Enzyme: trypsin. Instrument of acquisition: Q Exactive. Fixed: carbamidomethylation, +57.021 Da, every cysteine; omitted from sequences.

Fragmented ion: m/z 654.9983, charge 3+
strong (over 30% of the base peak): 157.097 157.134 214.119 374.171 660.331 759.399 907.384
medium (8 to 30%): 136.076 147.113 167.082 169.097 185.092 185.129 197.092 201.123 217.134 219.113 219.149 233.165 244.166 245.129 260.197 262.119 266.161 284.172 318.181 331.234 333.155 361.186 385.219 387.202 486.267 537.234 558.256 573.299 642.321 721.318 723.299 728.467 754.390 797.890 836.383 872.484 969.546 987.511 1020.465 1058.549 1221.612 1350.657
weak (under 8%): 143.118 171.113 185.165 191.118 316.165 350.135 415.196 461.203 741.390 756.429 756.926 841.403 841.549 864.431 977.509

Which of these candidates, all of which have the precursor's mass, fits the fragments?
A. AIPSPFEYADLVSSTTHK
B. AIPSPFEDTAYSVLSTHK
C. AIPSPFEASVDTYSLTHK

(A)
Series b and y, matched ions: 15 for A, 8 for B and 8 for C.

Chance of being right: 0.99
Explained peaks: {"imm Y": 136.076, "y1": 147.113, "internal PS-CO": 157.097, "a2": 157.134, "internal PS-H2O": 167.082, "internal PS": 185.092, "b2": 185.129, "internal PF-CO": 217.134, "internal PF": 245.129, "y2-H2O": 266.161, "y2": 284.172, "internal YAD": 350.135, "internal PFE": 374.171, "y3": 385.219, "internal SPFE": 461.203, "y4": 486.267, "internal PFEY": 537.234, "internal PSPFE": 558.256, "y5": 573.299, "y6-H2O": 642.321, "y6": 660.331, "internal PSPFEY": 721.318, "internal PFEYAD": 723.299, "y7-H2O": 741.390, "y7": 759.399, "y14++": 797.890, "y15++": 841.403, "y8": 872.484, "y9": 987.511, "y10": 1058.549, "y11": 1221.612, "y12": 1350.657}